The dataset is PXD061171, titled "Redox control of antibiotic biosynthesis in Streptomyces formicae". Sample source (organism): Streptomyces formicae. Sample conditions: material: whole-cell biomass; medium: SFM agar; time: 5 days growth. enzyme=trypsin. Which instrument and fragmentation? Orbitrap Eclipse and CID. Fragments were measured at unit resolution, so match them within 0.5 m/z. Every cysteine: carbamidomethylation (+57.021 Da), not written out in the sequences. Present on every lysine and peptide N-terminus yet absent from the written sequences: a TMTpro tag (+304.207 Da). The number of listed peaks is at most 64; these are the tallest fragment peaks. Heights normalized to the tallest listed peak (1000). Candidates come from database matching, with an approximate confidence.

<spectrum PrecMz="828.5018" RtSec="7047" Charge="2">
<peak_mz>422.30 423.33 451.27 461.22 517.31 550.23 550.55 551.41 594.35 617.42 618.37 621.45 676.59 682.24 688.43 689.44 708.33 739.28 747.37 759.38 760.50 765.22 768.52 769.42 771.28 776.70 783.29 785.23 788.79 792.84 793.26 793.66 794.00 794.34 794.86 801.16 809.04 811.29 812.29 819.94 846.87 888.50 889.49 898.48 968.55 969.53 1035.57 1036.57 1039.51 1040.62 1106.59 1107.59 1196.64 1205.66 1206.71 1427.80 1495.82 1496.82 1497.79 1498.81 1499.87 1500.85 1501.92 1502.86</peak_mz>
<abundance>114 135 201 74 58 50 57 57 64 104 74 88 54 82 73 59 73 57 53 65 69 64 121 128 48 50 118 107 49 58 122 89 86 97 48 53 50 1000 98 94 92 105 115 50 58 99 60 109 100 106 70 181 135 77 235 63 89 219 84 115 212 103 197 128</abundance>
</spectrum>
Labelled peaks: y1 (451.27), b2 (461.22), y2 (550.55), b4 (617.42), y3 (621.45), b5 (688.43), b6 (759.38), y4 (768.52), b7 (888.50), y6 (968.55), b8 (1035.57), y7 (1039.51), b9 (1106.59), b10 (1205.66)
Interpretation: GVGVAAEFAVK, 90%
Calculated monoisotopic mass: 1654.9903 Da
Precursor mass error: -0.8 ppm
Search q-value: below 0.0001
Protein match: Heparin binding hemagglutinin HbhA (KY5_3754c, A0A291QAW6)
Residues: 104-114
Measured neutral mass: 1654.989 Da
Residues the ladder does not order: G1-V2, G3-V4